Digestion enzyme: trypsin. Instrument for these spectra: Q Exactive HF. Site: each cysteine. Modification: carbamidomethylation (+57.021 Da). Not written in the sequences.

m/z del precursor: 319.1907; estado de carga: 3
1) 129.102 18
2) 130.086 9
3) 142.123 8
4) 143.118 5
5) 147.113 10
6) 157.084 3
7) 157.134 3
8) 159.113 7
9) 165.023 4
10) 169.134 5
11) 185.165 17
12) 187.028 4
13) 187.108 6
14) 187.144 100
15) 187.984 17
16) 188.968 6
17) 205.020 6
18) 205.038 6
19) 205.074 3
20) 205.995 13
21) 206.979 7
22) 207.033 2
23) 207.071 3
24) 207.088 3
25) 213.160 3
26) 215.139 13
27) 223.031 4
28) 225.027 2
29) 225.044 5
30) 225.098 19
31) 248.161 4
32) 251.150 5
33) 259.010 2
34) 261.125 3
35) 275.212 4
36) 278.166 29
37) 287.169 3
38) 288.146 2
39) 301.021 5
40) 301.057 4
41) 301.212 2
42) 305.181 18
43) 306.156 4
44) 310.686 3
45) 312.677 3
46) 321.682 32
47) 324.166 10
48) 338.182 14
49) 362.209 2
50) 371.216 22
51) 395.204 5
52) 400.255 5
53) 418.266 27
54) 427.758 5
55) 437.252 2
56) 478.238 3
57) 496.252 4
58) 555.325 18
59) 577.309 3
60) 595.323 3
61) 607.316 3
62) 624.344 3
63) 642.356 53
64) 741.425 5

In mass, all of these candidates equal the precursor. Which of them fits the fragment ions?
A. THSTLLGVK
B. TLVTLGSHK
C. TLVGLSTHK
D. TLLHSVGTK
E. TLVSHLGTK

Choose E, TLVSHLGTK. Ion types: b and y; matched: 2 for A, 7 for B, 7 for C, 7 for D and 12 for E.

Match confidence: 0.99
Fragment matches: 147.11 is y1+; 248.16 is y2+; 305.18 is y3+; 418.27 is y4+; 555.33 is y5+; 278.17 is y5++; 642.36 is y6+; 321.68 is y6++; 741.43 is y7+; 371.22 is y7++; 427.76 is y8++; 215.14 is b2+; 129.10 is y1-H2O+; 130.09 is y1-NH3+; 287.17 is y3-H2O+; 400.26 is y4-H2O+; 624.34 is y6-H2O+; 312.68 is y6-H2O++; 362.21 is y7-H2O++; 187.14 is a2+; 159.11 is internal VS-CO; 185.17 is internal LV-CO; 187.11 is internal VS; 207.09 is internal SH-H2O; 213.16 is internal LV; 225.10 is internal SH; 251.15 is internal HL; 306.16 is internal VSH-H2O; 324.17 is internal VSH; 338.18 is internal SHL; 395.20 is internal SHLG; 437.25 is internal LVSH